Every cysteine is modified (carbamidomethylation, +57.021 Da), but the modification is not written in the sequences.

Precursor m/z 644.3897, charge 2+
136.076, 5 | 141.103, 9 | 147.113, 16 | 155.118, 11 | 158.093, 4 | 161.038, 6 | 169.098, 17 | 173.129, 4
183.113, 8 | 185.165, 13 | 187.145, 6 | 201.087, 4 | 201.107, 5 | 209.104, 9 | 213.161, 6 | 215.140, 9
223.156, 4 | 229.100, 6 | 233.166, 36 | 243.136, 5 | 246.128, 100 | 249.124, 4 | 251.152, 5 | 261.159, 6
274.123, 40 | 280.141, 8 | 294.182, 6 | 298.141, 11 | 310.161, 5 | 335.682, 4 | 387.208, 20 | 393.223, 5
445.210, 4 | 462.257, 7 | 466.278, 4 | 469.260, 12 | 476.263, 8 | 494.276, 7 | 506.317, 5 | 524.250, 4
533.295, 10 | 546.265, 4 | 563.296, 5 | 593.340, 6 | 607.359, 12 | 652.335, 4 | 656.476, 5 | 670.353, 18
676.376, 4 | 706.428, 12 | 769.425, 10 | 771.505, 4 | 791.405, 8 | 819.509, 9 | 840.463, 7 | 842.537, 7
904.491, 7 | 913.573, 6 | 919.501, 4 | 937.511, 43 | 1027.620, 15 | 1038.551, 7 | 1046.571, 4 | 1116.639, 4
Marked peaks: 147.113 y1, 656.476 y6, 771.505 y7, 842.537 y8, 913.573 y9, 1027.620 y10, 261.159 b2, 233.166 a2
Candidate peptides:
* FINAADALVLLK (0.90)
PTMs: none | Elemental formula: C61H102N14O16 | Monoisotopic mass: 1286.7598 Da | Precursor mass error: +3.9 ppm

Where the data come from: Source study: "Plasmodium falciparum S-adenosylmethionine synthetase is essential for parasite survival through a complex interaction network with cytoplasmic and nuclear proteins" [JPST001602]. Experimental condition: organism: Plasmodium falciparum; strain: NF54; extract: streptavidin pull-down of biotinylated proteins; method: nanoLC-MS/MS Orbitrap Exploris 480 DDA positive mode. The proteins were cleaved with trypsin. The spectra were recorded with HCD fragmentation.